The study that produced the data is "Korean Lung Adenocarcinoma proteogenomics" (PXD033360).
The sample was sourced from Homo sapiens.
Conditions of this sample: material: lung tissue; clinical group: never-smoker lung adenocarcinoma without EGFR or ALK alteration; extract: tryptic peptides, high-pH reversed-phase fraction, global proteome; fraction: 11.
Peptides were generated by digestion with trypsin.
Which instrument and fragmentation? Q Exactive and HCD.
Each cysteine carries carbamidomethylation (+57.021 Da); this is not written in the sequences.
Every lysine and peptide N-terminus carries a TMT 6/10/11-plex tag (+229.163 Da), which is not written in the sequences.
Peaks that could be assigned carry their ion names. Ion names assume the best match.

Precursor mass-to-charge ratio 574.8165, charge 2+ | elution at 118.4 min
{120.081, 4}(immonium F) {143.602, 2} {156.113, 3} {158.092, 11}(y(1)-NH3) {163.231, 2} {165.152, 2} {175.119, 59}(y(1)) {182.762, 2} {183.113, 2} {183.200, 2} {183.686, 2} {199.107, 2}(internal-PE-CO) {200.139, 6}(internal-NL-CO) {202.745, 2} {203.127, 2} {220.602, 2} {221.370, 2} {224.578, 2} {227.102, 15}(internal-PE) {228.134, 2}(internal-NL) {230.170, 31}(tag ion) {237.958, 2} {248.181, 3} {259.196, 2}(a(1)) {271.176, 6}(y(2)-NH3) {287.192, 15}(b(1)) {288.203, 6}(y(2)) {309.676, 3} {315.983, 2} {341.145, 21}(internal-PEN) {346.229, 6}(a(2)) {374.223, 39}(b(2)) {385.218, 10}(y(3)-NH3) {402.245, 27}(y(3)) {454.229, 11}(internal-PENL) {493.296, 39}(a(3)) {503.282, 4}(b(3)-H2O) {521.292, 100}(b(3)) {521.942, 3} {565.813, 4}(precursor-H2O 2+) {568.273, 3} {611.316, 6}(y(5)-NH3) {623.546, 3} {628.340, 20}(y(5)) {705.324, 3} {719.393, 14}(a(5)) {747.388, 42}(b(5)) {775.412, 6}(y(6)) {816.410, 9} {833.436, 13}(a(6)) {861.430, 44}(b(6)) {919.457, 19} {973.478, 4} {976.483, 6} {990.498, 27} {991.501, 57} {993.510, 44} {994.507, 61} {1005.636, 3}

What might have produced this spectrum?
GSFPENLR - 0.99

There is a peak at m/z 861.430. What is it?
m/z 861.430, ion b(6), the first 6 residues (GSFPEN), charge 1+.

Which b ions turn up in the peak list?
b1, b2, b3, b5 and b6.